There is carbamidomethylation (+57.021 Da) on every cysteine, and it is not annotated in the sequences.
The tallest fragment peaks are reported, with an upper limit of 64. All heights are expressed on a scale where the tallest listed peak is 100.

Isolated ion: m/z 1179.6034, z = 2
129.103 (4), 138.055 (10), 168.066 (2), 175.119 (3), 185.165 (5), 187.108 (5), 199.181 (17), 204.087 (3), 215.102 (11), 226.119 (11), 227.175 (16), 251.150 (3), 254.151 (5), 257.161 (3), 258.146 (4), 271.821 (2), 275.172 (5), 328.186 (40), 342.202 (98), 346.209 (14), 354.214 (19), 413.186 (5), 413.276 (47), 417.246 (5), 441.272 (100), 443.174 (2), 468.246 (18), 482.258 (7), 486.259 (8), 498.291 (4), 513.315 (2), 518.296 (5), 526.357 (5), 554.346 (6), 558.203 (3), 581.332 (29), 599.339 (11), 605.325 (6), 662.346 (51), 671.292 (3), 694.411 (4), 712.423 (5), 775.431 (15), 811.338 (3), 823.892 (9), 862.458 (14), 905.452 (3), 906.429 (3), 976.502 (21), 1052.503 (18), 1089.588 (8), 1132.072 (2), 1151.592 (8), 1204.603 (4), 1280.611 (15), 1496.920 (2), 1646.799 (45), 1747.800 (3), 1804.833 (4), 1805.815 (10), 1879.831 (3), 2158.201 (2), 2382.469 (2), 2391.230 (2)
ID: IIDVIGTPSEEDINSIGSTAAQK (confidence 99%)
Molecular formula: C100H168N26O39 | Bond coverage: 17 of 22 | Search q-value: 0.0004 | Source protein: Protein kinase, putative (Tb10.389.1730, Q389D8) | Residues: 237-259 | Precursor neutral mass: 2357.192 Da | Order not shown by the fragments: P8-E11, Q22-K23
Peak identities: 441.272 = b4, 342.202 = b3, 662.346 = y7, 413.276 = a4, 1646.799 = y16, 328.186 = int. IDV, 976.502 = y10, 199.181 = a2, 227.175 = b2, 775.431 = y8, 862.458 = y9, 346.209 = y3, 215.102 = int. DV, 823.892 = y16^2+, 1089.588 = y11, 605.325 = y6, 554.346 = b5, 417.246 = y4, 518.296 = y5, 187.108 = int. DV-CO, 275.172 = y2, 712.423 = b7, 526.357 = a5, 258.146 = y2-NH3, 129.103 = y1-H2O, 694.411 = b7-H2O, 1804.833 = y18, 1204.603 = y12, 257.161 = y2-H2O, 558.203 = int. PSEED, 1747.800 = y17, 671.292 = int. PSEEDI, 443.174 = int. PSEE

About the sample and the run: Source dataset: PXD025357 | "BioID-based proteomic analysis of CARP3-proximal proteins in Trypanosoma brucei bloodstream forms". Source organism: Trypanosoma brucei. Experimental condition: material: cells; time: bloodstream form. Proteolysis: trypsin. The measurements were made on Q Exactive. Processing: isotope clusters collapsed and converted to charge 1; other peaks left as measured.